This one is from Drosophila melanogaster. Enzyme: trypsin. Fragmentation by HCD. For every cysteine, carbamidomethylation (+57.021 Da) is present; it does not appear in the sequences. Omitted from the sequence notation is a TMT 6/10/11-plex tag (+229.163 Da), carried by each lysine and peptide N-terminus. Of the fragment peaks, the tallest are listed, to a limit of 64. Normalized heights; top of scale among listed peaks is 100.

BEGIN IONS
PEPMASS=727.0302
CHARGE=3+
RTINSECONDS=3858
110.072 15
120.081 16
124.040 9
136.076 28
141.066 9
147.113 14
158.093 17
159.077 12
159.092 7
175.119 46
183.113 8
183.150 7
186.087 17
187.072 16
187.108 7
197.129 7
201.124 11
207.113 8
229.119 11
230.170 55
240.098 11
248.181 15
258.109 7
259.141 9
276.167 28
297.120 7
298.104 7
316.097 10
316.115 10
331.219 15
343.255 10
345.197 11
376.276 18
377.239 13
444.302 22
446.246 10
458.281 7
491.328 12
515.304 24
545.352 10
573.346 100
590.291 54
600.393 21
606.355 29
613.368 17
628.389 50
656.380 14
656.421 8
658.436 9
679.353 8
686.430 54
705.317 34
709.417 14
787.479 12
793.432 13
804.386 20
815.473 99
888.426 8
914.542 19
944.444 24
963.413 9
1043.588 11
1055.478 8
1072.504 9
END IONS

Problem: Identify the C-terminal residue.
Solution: Arginine (R).

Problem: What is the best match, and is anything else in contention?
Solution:
1. TLEIEVEQGM(+15.99)VDGQETR	0.99

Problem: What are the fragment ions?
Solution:
573.346 b3
815.473 b5
230.170 tag ion
686.430 b4
590.291 y5
175.119 y1
705.317 y6
276.167 y2
944.444 y9-CH4SO
444.302 b2
804.386 y7
914.542 b6
186.087 internal-QG
158.093 y1-NH3
331.219 b1
787.479 a5
240.098 internal-EQ-H2O
1043.588 b7
201.124 internal-EV-CO
229.119 internal-EV
545.352 a3
658.436 a4
259.141 y2-NH3
1072.504 y10-CH4SO
258.109 internal-EQ

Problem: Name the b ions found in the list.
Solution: b1, b2, b3, b4, b5, b6 and b7.

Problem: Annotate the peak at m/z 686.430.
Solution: The annotation at m/z 686.430 is b4, which stands for the first 4 residues (TLEI), charge 1+.